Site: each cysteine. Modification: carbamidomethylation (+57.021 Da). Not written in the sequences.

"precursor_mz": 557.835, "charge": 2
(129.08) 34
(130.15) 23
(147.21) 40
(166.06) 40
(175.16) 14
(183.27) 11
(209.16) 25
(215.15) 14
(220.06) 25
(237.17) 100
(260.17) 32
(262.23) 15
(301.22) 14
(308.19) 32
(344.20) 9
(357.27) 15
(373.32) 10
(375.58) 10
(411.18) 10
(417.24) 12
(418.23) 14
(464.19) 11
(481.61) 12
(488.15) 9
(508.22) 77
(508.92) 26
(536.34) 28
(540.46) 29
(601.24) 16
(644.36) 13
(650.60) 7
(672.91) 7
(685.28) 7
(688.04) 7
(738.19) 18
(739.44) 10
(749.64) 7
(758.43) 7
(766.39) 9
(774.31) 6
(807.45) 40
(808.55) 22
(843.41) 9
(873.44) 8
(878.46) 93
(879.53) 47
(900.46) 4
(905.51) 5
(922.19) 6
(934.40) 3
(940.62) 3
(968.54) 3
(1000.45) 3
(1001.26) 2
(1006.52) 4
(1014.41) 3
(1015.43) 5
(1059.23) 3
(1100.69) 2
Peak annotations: 147.21 y1 +K, 260.17 y2 +L, 418.23 y4 +SA, 644.36 y6 +II, 807.45 y7 +Y, 878.46 y8 +A, 1015.43 y9 +H, 508.22 y9(2+), 237.17 b2 +VH, 308.19 b3 +A, 968.54 b9, 129.08 y1-H2O, 220.06 b2-NH3, 766.39 b7-H2O, 209.16 a2, 940.62 a9, 808.55 y7+i, 879.53 y8+i
Call: VHAYIISALK
Certainty: 99%
Chemical formula: C53H87N13O13
Cleavages seen: 7 of 9
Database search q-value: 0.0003
Protein's organism: Danio rerio
Precursor neutral mass: 1113.655 Da

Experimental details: The sample was taken from Danio rerio. The study characterises extracellular vesicles (exosomes) in zebrafish using CD63-pHluorin as a marker. EVs from cultured zebrafish fibroblasts were profiled first. Then EVs from dissociated 3 dpf embryos expressing CD63-pHluorin in the yolk syncytial layer were enriched by GFP-trap and compared with a background pull-down from non-expressing control embryos. Sample conditions: material: extracellular vesicles. Protease for the digest: trypsin. The peptide ions were fragmented by HCD; the mass spectrometer was LTQ Orbitrap. The fragment scans are low resolution (about ±0.5 m/z).